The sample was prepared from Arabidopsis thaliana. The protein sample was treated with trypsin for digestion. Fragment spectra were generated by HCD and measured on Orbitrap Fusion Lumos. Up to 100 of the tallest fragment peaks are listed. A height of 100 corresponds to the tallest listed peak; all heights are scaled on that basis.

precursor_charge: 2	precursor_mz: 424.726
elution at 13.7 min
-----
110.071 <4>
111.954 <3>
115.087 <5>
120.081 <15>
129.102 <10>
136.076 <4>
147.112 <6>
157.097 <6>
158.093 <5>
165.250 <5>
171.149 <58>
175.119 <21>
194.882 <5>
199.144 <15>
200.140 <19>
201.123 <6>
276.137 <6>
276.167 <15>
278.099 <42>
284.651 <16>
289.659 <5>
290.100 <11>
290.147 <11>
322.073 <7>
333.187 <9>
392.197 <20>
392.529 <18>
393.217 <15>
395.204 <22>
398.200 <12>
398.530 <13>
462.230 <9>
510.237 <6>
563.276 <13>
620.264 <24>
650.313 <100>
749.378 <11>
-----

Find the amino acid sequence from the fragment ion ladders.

Precursor record: m/z 424.726 | charge 2+ | neutral mass 847.437 Da.

For the y series, read from the C-terminus and start from water plus a proton (19.018):
y1 175.119: +156.101 = R
y3 333.187: +158.068 = a gap that fits A + S, or G + T (order open)
y4 462.230: +129.043 = E
y5 563.276: +101.046 = T
y6 650.313: +87.037 = S
y7 749.378: +99.065 = V
From the final y ion to the full peptide (MH+): 99.07 = V

Reading, N- to C-terminus: VVSTE[158.068 Da]R (unresolved stretches are given as masses).

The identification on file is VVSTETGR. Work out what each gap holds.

TG accounts for the 158.068 gap (calc. 158.069).
Its calculated mass is 847.440 Da, and the precursor gives 847.437.

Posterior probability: 99%
Peak labels: y(1)-NH3 (158.093), a(2) (171.149), y(1) (175.119), b(2) (199.144), y(3) (333.187), y(4) (462.230), y(5) (563.276), y(6) (650.313), y(7) (749.378)